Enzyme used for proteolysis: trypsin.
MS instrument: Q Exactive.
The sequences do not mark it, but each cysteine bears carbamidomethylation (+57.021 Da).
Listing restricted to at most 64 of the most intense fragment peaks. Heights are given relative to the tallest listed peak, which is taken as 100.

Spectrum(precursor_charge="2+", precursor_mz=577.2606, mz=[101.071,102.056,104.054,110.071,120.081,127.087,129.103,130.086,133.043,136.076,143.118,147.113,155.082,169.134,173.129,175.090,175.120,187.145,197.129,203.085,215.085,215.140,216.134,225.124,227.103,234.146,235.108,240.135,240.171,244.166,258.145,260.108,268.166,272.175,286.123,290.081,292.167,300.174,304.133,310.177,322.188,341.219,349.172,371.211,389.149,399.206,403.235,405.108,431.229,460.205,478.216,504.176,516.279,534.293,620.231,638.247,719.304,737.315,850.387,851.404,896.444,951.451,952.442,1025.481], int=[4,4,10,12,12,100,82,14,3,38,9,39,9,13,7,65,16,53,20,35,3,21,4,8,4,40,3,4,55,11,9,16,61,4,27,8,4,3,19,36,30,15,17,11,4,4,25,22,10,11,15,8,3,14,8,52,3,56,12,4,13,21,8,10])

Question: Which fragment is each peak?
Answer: 147.113 -> y(1) +K | 234.146 -> y(2) +S | 349.172 -> y(3) +D | 478.216 -> y(4) +E | 638.247 -> y(5) +C | 737.315 -> y(6) +V | 951.451 -> y(8) +TI | 203.085 -> b(2) +AM | 304.133 -> b(3) +T | 129.103 -> y(1)-H2O | 130.086 -> y(1)-NH3 | 216.134 -> y(2)-H2O | 460.205 -> y(4)-H2O | 620.231 -> y(5)-H2O | 719.304 -> y(6)-H2O | 286.123 -> b(3)-H2O | 399.206 -> b(4)-H2O | 175.090 -> a(2) | 389.149 -> int VCE | 405.108 -> int CED | 504.176 -> int VCED | 102.056 -> imm. E | 104.054 -> imm. M | 133.043 -> imm. C(cam)

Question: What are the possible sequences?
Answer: AMTIVCEDSK
Reliability: 90%

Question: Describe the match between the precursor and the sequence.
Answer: The calculated value is m/z 577.2650, and the resulting error is -7.7 ppm.